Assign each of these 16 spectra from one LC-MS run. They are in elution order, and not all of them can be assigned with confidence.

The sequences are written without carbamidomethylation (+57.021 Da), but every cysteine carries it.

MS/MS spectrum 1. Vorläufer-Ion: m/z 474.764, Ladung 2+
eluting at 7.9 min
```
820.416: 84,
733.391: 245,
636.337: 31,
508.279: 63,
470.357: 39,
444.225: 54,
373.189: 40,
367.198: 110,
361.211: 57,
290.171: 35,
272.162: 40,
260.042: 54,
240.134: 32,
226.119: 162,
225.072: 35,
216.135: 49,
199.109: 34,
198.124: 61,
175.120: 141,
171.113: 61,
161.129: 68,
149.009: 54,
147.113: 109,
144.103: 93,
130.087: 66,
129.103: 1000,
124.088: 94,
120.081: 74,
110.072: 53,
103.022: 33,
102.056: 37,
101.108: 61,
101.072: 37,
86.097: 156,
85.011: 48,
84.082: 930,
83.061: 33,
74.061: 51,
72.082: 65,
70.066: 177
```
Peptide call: KSPQFAE[Methyl]K
ID confidence: 85%
PTMs: methylation on E7 | Species: Kuenenia stuttgartiensis | Precursor neutral mass: 947.513 Da
Assignments:
  70.066 imm(P)
  84.082 imm(K-NH3)
  101.072 imm(Q)
  101.108 a1
  120.081 imm(F)
  129.103 y1-H2O
  130.087 y1-NH3
  147.113 y1
  198.124 b2-H2O
  199.109 b2-NH3
  216.135 b2
  272.162 y2-H2O
  290.171 y2
  361.211 y3
  367.198 y6^2
  373.189 internal PQF
  444.225 internal PQFA
  508.279 y4
  636.337 y5
  733.391 y6
  820.416 y7

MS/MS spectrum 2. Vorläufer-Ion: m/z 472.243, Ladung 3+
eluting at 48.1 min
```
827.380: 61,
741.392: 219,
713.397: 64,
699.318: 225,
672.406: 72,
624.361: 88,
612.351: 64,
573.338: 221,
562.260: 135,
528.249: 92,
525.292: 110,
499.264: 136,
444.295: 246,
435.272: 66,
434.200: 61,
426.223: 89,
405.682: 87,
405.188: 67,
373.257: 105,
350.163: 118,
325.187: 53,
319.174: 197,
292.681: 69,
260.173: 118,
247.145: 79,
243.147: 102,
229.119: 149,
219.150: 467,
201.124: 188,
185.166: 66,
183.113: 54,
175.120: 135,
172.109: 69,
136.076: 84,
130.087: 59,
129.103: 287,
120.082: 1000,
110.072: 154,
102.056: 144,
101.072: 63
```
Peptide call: FVIDLQHQDGSR
ID confidence: 99%
PTMs: none | Species: Kuenenia stuttgartiensis | Precursor neutral mass: 1413.707 Da | Peptide ends: one end was not made by the enzyme
Assignments:
  101.072 imm(Q)
  110.072 imm(H)
  120.082 imm(F)
  175.120 y1
  201.124 internal ID-CO
  219.150 a2
  229.119 internal ID
  247.145 b2
  319.174 y3
  350.163 y6^2
  405.188 y7-H2O^2
  405.682 y7-NH3^2
  434.200 y4
  528.249 y9^2
  562.260 y5
  699.318 y6
  827.380 y7

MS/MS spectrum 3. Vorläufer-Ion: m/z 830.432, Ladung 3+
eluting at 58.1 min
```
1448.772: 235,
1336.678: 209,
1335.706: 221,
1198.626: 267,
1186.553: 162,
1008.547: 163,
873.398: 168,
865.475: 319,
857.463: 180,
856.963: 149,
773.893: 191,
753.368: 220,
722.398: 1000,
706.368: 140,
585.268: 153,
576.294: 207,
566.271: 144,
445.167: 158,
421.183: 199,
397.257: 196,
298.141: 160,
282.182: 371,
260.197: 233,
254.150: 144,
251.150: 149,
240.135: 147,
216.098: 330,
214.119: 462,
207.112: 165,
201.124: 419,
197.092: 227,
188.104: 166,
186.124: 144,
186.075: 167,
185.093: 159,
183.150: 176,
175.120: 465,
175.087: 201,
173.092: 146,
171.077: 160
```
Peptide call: VNTNDNTPAIIHTEFVPNNHLK at M+1
ID confidence: 85%
PTMs: none | Precursor neutral mass: 2488.274 Da (M+1 peak)
Assignments:
  186.124 a2
  197.092 b2-NH3
  214.119 b2
  260.197 y2
  282.182 internal PAI
  298.141 b3-NH3
  397.257 y3
  445.167 internal NTND
  576.294 internal PNNHL
  722.398 y6
  856.963 y15-NH3^2
  857.463 y15-NH3^2 iso1
  865.475 y15^2
  1198.626 y10
  1448.772 y12

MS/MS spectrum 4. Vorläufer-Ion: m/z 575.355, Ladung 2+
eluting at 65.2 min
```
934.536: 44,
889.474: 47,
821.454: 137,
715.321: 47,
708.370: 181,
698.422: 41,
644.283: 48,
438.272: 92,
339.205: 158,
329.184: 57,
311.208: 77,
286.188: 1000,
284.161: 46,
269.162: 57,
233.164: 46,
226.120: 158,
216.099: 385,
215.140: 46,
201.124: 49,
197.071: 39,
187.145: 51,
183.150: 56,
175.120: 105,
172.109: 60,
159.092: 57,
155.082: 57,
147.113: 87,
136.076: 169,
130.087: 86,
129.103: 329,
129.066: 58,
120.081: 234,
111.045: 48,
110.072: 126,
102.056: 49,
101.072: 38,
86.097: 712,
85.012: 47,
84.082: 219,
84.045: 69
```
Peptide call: LPGALVVVDPR[Methyl]
ID confidence: 35%
Precursor neutral mass: 1148.695 Da
Assignments:
  86.097 imm(L/I)
  172.109 y1-NH3
  183.150 a2
  226.120 internal PGA
  269.162 y2-NH3
  286.188 y2
  311.208 a4
  339.205 b4
  438.272 internal PGALV
  698.422 y6

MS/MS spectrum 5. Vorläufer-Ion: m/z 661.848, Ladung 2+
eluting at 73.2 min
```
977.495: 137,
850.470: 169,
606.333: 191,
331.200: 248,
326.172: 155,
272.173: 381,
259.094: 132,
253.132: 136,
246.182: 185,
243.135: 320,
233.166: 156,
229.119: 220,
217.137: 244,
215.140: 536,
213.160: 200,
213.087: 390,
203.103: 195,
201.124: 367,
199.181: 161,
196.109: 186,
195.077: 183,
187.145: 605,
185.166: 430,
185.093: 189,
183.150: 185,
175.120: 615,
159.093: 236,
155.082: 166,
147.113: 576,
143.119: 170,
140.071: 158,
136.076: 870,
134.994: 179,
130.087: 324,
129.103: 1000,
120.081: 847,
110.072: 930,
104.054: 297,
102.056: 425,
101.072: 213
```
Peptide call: ETLEEICSIVK at M+2
ID confidence: 60%
Runners-up: ETIEEICSIVK at M+2 (prob. 25%)
I/L variants: identical fragment masses.
Precursor neutral mass: 1321.681 Da (M+2 peak)
Assignments, assuming the first:
  102.056 a1
  129.103 y1-H2O
  130.087 y1-NH3
  147.113 y1
  203.103 a2
  213.087 b2-H2O
  246.182 y2
  326.172 b3-H2O
  606.333 y5
  977.495 y8

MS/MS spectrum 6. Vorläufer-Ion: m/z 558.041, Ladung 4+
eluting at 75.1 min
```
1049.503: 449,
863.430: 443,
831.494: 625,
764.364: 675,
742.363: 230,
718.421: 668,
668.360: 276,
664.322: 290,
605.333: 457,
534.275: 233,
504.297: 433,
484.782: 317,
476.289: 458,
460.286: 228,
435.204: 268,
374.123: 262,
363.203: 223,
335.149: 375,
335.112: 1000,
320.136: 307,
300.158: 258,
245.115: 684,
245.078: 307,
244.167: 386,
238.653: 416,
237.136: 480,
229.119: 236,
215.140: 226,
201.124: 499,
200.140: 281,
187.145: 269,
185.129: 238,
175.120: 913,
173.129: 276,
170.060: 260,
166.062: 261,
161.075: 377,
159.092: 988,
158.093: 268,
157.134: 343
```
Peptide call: VHGPICTQFGYHLIEITSR at M+1
ID confidence: 98%
PTMs: only the fixed ones | Species: Kuenenia stuttgartiensis | Precursor neutral mass: 2228.135 Da (M+1 peak)
Assignments:
  158.093 y1-NH3
  175.120 y1
  237.136 b2
  363.203 y3
  476.289 y4
  484.782 y8^2
  504.297 b5
  605.333 y5
  664.322 b6
  668.360 y11^2
  718.421 y6
  831.494 y7

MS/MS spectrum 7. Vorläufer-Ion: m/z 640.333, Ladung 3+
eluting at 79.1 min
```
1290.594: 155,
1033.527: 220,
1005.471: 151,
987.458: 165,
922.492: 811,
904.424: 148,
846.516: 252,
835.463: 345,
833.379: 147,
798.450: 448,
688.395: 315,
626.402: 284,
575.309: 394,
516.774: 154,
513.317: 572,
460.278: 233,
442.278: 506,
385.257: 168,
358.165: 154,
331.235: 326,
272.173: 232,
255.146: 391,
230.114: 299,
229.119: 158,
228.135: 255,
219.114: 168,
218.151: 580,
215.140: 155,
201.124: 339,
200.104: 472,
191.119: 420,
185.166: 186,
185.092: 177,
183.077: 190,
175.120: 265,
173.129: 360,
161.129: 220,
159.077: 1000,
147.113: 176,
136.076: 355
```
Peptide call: TDYRPAEATLGDIAGLPR at M+3
ID confidence: 90%
PTMs: none | Precursor neutral mass: 1917.977 Da (M+3 peak)
Assignments:
  136.076 imm(Y)
  175.120 y1
  255.146 y2-NH3
  272.173 y2
  385.257 y3
  442.278 y4
  513.317 y5
  626.402 y6
  798.450 y8
  833.379 b7
  904.424 b8
  987.458 b9-H2O
  1005.471 b9
  1290.594 b12

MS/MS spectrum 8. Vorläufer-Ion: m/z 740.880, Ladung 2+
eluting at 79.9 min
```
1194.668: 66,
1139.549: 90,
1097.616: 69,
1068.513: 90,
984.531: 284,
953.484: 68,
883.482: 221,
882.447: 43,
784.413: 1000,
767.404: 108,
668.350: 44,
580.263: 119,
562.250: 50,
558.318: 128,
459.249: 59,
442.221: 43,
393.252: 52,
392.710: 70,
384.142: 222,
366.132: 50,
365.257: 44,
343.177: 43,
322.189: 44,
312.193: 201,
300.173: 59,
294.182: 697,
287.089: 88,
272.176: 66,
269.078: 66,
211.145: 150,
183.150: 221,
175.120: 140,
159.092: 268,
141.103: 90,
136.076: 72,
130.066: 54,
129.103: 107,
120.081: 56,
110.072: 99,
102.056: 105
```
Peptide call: [Formyl]-EEPLTVPEVHFR
ID confidence: 80%
Precursor neutral mass: 1479.745 Da
Assignments:
  102.056 imm(E)
  110.072 imm(H)
  120.081 imm(F)
  175.120 y1
  183.150 internal PL-CO
  211.145 internal PL
  269.078 b2-H2O
  287.089 b2
  294.182 internal PLT-H2O
  312.193 internal PLT
  322.189 y2
  366.132 b3-H2O
  384.142 b3
  392.710 y6^2
  442.221 y3-NH3
  459.249 y3
  558.318 y4
  580.263 b5-H2O
  784.413 y6
  883.482 y7
  984.531 y8
  1097.616 y9
  1194.668 y10

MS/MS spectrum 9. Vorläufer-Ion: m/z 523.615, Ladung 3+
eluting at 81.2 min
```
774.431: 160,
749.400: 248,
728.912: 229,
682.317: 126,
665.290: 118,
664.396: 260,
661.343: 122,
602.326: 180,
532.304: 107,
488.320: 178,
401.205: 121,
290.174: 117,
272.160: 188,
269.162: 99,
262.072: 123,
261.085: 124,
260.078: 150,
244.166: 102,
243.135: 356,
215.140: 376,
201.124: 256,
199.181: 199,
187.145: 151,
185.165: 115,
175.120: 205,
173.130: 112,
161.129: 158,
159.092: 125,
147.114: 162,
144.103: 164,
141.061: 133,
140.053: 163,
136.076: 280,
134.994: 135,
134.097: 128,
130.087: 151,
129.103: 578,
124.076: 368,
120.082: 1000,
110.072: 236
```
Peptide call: KYENFIIELEE[Methyl]K
ID confidence: 85%
PTMs: methylation on E11 | Species: Kuenenia stuttgartiensis | Precursor neutral mass: 1567.823 Da
Assignments:
  120.082 imm(F)
  129.103 y1-H2O
  130.087 y1-NH3
  136.076 imm(Y)
  147.114 y1
  272.160 y2-H2O
  290.174 y2
  401.205 y3-H2O
  532.304 y4
  661.343 y5
  665.290 b5-NH3
  682.317 b5
  774.431 y6

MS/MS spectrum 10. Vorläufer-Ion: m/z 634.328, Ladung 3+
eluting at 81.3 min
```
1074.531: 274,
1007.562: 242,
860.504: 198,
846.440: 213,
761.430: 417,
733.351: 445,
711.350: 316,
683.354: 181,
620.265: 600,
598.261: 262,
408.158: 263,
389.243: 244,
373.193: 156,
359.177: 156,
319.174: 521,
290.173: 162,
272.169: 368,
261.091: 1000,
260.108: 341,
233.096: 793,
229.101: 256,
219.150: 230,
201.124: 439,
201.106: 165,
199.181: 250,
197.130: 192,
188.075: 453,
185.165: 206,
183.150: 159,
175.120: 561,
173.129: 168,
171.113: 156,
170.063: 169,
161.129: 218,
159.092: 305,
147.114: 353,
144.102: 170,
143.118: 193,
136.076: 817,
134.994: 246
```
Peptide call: LPEYAHIPMILGEDGSR at M+3
ID confidence: 90%
PTMs: none | Species: Kuenenia stuttgartiensis | Precursor neutral mass: 1899.962 Da (M+3 peak)
Assignments:
  136.076 imm(Y)
  175.120 y1
  183.150 a2
  319.174 y3
  598.261 internal PEYAH
  620.265 y6
  683.354 a6
  711.350 b6
  733.351 y7
  846.440 y8
  1074.531 y10

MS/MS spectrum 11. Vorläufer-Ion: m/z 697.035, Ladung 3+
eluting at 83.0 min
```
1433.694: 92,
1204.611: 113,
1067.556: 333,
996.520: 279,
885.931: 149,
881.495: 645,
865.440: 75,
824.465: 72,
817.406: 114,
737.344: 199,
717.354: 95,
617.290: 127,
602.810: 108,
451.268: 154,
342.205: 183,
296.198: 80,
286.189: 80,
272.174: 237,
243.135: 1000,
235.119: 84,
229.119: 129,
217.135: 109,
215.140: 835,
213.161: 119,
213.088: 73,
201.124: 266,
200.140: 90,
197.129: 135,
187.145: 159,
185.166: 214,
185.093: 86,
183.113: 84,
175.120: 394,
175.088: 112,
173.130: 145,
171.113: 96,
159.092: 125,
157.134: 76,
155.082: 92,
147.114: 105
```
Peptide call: IEVLTVDNHADGPYIYLR at M+1
ID confidence: 99%
PTMs: none | Species: Kuenenia stuttgartiensis | Precursor neutral mass: 2088.083 Da (M+1 peak)
Assignments:
  155.082 internal GP
  173.130 internal TV-CO
  175.120 y1
  183.113 internal TV-H2O
  185.166 internal VL-CO
  201.124 internal TV
  213.161 internal VL
  215.140 a2
  229.119 internal EV
  243.135 b2
  342.205 b3
  451.268 y3
  602.810 y10^2
  717.354 y12^2
  817.406 y14^2
  824.465 y6
  865.440 y15-NH3^2
  881.495 y7
  996.520 y8
  1067.556 y9
  1204.611 y10
  1433.694 y12

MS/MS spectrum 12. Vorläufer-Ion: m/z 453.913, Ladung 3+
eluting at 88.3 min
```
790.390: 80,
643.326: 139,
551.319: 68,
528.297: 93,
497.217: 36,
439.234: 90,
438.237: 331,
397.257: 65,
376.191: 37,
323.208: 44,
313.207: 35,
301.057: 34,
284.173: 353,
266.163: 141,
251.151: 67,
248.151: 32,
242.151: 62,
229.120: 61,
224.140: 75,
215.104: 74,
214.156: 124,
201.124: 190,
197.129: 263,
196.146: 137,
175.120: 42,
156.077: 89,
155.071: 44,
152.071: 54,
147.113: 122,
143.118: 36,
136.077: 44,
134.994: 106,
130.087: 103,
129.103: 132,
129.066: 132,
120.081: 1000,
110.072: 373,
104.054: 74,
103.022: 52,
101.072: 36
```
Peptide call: QIVDLFDMIHK at M+1
ID confidence: 99%
PTMs: none | Species: Kuenenia stuttgartiensis | Precursor neutral mass: 1358.717 Da (M+1 peak)
Assignments:
  101.072 a1
  104.054 imm(M)
  110.072 imm(H)
  120.081 imm(F)
  129.103 y1-H2O
  130.087 y1-NH3
  147.113 y1
  201.124 internal DL-CO
  214.156 a2
  215.104 internal VD
  224.140 b2-H2O
  229.120 internal DL
  242.151 b2
  251.151 internal IH
  266.163 y2-H2O
  284.173 y2
  323.208 b3-H2O
  376.191 internal DLF
  397.257 y3
  438.237 b4-H2O
  497.217 internal DMIH
  528.297 y4
  551.319 b5-H2O
  643.326 y5
  790.390 y6

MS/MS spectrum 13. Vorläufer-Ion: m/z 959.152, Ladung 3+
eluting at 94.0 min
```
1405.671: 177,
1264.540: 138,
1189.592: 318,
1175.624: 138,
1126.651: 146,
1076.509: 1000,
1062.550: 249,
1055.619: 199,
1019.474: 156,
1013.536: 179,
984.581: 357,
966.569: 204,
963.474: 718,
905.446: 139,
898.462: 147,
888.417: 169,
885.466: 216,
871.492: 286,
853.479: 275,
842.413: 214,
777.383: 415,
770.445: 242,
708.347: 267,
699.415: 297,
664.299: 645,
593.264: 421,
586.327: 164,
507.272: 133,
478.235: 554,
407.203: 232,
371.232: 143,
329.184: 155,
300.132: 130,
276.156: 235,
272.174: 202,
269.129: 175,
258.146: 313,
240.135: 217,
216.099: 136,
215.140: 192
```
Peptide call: KEISQIATIAANNDSEIGNQIADAMEK at M+1
ID confidence: 95%
PTMs: none | Species: Kuenenia stuttgartiensis | Precursor neutral mass: 2874.434 Da (M+1 peak)
Assignments:
  215.140 internal TI
  216.099 internal SQ
  240.135 b2-H2O
  258.146 b2
  276.156 y2
  300.132 internal ANN
  329.184 internal ISQ
  371.232 b3
  407.203 y3
  478.235 y4
  586.327 b5
  593.264 y5
  664.299 y6
  699.415 b6
  770.445 b7
  777.383 y7
  853.479 b8-H2O
  871.492 b8
  888.417 y8-NH3
  905.446 y8
  966.569 b9-H2O
  984.581 b9
  1055.619 b10
  1076.509 y10
  1126.651 b11
  1189.592 y11
  1405.671 y13

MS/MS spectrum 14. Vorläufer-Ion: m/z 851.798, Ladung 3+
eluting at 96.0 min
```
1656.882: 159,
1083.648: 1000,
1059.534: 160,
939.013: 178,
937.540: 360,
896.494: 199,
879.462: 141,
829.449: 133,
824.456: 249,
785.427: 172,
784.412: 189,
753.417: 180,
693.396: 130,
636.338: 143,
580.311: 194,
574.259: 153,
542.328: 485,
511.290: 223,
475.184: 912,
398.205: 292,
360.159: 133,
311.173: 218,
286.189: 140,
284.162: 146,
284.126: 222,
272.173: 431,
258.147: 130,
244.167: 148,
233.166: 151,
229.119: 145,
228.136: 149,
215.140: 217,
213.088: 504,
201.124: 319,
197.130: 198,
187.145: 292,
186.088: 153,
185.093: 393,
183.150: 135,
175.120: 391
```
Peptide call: SPVNLSIGQPDFDVPGEIKEVAIK at M+1
ID confidence: 90%
PTMs: none | Species: Kuenenia stuttgartiensis | Precursor neutral mass: 2552.372 Da (M+1 peak)
Assignments:
  185.093 b2
  258.147 internal SIG
  284.126 internal PGE
  284.162 b3
  311.173 internal PVN
  360.159 internal PDF
  398.205 b4
  475.184 internal PDFD
  511.290 b5
  542.328 y10^2
  580.311 b6-H2O
  693.396 b7-H2O
  879.462 b9-NH3
  896.494 b9
  1083.648 y10
  1656.882 y15

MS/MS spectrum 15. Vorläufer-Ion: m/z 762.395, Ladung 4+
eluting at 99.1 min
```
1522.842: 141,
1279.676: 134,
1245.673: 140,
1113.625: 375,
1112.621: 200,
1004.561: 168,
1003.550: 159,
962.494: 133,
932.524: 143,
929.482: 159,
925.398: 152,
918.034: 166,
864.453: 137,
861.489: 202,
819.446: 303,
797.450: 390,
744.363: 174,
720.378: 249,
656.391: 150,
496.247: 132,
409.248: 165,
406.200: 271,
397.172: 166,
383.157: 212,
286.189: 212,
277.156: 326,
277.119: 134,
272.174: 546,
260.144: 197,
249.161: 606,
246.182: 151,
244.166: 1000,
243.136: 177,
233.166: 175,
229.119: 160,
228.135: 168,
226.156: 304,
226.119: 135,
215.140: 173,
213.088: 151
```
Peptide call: MKMDWENEFLKAPDIIRPLSQQMPK at M+1
ID confidence: 90%
PTMs: none | Precursor neutral mass: 3045.551 Da (M+1 peak)
Assignments:
  226.156 y2-H2O
  244.166 y2
  260.144 b2
  797.450 y14^2
  861.489 y15^2
  918.034 y16^2
  929.482 y23^3
  1522.842 y13

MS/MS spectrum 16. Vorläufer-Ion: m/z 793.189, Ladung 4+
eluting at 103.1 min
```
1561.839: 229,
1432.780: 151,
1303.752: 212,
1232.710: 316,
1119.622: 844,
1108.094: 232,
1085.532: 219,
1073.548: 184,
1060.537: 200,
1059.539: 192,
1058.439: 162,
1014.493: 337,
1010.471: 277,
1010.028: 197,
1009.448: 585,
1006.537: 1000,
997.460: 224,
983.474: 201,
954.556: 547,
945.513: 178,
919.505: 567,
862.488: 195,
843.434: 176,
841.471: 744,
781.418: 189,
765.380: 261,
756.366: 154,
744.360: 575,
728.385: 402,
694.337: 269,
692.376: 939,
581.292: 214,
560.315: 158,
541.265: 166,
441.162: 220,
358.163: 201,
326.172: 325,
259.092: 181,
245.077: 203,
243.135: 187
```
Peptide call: LKEIDEILPVESGAIEEAILSGGIPEKYR at M+1
ID confidence: 99%
PTMs: none | Precursor neutral mass: 3168.727 Da (M+1 peak)
Assignments:
  243.135 internal EI
  245.077 internal DE
  259.092 internal EE
  326.172 internal PVE
  358.163 internal EID
  541.265 internal PVESGA
  560.315 y10^2
  692.376 y5
  728.385 b6
  781.418 y14^2
  841.471 b7
  862.488 y7
  919.505 y8
  945.513 y18^2
  954.556 b8
  1006.537 y9
  1010.028 y19^2
  1108.094 y21^2
  1119.622 y10
  1232.710 y11
  1303.752 y12
  1432.780 y13
  1561.839 y14

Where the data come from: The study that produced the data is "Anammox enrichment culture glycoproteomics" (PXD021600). Species in the dataset: Candidatus Kuenenia stuttgartensis and Candidatus Brocadia sapporoensis. Sample details: material: enrichment culture biomass. Enzyme used for proteolysis: trypsin. Spectra from Q Exactive, fragmentation method HCD.